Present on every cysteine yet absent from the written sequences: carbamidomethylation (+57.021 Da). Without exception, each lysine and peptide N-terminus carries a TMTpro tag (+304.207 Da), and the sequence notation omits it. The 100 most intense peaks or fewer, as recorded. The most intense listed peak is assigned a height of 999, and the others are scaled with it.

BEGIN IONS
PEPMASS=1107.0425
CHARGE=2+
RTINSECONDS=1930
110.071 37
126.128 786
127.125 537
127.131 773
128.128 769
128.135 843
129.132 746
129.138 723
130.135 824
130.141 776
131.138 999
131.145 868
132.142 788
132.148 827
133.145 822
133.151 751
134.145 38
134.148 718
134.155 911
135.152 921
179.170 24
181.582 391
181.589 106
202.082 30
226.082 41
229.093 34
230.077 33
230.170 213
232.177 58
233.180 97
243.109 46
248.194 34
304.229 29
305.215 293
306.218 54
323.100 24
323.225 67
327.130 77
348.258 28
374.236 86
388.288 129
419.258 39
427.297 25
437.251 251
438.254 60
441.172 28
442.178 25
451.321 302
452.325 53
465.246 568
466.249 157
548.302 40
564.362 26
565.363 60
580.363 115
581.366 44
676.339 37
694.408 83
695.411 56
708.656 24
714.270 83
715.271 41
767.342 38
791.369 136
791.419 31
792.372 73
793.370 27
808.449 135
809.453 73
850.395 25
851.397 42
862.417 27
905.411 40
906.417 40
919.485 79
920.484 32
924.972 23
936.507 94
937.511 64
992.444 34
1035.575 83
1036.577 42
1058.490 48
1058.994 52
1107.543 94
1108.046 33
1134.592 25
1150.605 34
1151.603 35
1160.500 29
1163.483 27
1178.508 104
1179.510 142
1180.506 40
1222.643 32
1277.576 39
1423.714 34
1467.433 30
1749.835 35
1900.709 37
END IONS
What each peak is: y(1)+ +K (451.321) | y(2)+ +E (580.363) | y(3)+ +N (694.408) | y(4)+ +N (808.449) | y(5)+ +Q (936.507) | y(6)+ +V (1035.575) | y(7)+ +D (1150.605) | b(1)+ +C (465.246) | b(3)+ +PN (676.339) | b(4)+ +D (791.369) | b(5)+ +N (905.411) | b(6)+ +S (992.444) | b(8)+ +AD (1178.508) | b(9)+ +V (1277.576) | y(4)-NH3+ (791.419) | y(5)-NH3+ (919.485) | b(8)-H2O+ (1160.500) | a(1)+ (437.251) | PND internal (327.130) | PNDN internal (441.172) | tag ion (305.215) | tag reporter (126.128) | tag reporter (127.125) | tag reporter (127.131) | tag reporter (128.128) | tag reporter (128.135) | tag reporter (129.132) | tag reporter (129.138) | tag reporter (130.135) | tag reporter (130.141) | tag reporter (131.138) | tag reporter (131.145) | tag reporter (132.142) | tag reporter (132.148) | tag reporter (133.145) | tag reporter (133.151) | tag reporter (134.145) | tag reporter (134.148) | tag reporter (134.155) | tag reporter (135.152) | tag ion 13C (306.218) | a(1)+ 13C (438.254) | y(1)+ 13C (452.325) | b(1)+ 13C (466.249) | y(2)+ 13C (581.366) | y(3)+ 13C (695.411) | b(4)+ 13C (792.372) | b(4)+ 13C2 (793.370) | y(4)+ 13C (809.453) | b(5)+ 13C (906.417) | y(5)-NH3+ 13C (920.484) | y(5)+ 13C (937.511) | y(6)+ 13C (1036.577) | y(7)+ 13C (1151.603) | b(8)+ 13C (1179.510) | b(8)+ 13C2 (1180.506)
First choice: CPNDNSADVQNNEK (0.99)
Modifications: only the fixed ones
Elemental formula: C77[13C]14H147N23[15N]4O34S
Theoretical neutral mass: 2212.0676 Da
Precursor error: +1.3 ppm
Protein's organism: Plasmodium falciparum

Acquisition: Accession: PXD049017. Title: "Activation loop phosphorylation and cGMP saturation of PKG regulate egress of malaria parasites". The sample analysed here came from Plasmodium falciparum 3D7. Conditions of this sample: strain: 3D7; material: schizonts; treatment: compound 2 for 2 h then washout for 15 min; extract: phosphopeptides (SMOAC TiO2 and Fe-NTA), high pH reversed-phase fraction; tmt mix: PKG-GFP control, pkg T695A and pkg T695E lines (rapamycin treated), 3 biological x 2 technical replicates; fraction: 4. The proteins underwent trypsin digestion. The fragmentation method was HCD, and the measurements were made on Orbitrap Eclipse.